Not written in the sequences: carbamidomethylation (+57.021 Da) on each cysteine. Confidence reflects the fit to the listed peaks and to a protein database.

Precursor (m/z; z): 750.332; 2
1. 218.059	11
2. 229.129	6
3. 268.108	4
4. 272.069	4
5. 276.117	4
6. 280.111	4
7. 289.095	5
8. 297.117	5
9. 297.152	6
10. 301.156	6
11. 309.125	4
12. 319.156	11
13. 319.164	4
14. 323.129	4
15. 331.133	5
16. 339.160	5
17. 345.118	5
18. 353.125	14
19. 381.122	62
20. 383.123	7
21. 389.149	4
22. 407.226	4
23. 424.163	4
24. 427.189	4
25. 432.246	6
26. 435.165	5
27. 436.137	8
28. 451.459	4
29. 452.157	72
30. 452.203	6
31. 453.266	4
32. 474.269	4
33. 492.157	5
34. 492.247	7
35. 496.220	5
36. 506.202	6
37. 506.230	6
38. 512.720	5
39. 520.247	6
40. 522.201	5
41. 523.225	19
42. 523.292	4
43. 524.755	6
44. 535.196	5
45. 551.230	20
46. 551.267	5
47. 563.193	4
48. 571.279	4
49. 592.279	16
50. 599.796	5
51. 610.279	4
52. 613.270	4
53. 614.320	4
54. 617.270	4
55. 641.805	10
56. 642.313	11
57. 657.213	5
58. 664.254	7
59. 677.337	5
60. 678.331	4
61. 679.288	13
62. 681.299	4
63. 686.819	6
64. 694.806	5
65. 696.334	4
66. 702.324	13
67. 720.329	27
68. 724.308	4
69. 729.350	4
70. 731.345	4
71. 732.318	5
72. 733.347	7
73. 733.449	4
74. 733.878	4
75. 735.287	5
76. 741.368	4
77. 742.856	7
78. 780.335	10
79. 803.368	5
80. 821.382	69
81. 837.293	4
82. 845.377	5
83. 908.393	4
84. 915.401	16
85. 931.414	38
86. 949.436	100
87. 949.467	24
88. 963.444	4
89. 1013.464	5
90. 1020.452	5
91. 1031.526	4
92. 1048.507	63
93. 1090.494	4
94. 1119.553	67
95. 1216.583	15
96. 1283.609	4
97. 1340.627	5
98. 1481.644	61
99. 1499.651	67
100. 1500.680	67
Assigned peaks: [(319.16, "y3 +DGK"), (432.25, "y4 +I"), (592.28, "y5 +C"), (720.33, "y6 +Q"), (821.38, "y7 +T"), (949.44, "y8 +Q"), (1048.51, "y9 +V"), (524.76, "y9 2+"), (1119.55, "y10 +A"), (641.81, "y11 2+ +Y"), (218.06, "b2 +CG"), (381.12, "b3 +Y"), (452.16, "b4 +A"), (551.23, "b5 +V"), (679.29, "b6 +Q"), (780.34, "b7 +T"), (908.39, "b8 +Q"), (301.16, "y3-H2O"), (702.32, "y6-H2O"), (803.37, "y7-H2O"), (931.41, "y8-H2O"), (551.27, "y10-H2O 2+"), (353.13, "a3"), (424.16, "a4"), (289.10, "internal QC"), (389.15, "internal CID")]
Rank 1: CGYAVQTQCIDGK
Match probability: 99%
Alternative assignments: -
Calculated monoisotopic mass: 1498.6544 Da | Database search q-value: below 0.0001 | Neutral mass: 1498.649 Da | Order not shown by the fragments: C1-G2, D11-K13

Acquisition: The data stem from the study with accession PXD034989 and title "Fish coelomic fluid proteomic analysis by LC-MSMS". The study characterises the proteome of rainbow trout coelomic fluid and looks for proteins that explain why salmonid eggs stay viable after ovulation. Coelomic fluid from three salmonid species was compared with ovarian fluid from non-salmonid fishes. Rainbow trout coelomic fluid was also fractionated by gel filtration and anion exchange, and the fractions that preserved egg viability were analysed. Proteins were subjected to digestion with trypsin. Instrument of acquisition: timsTOF Pro.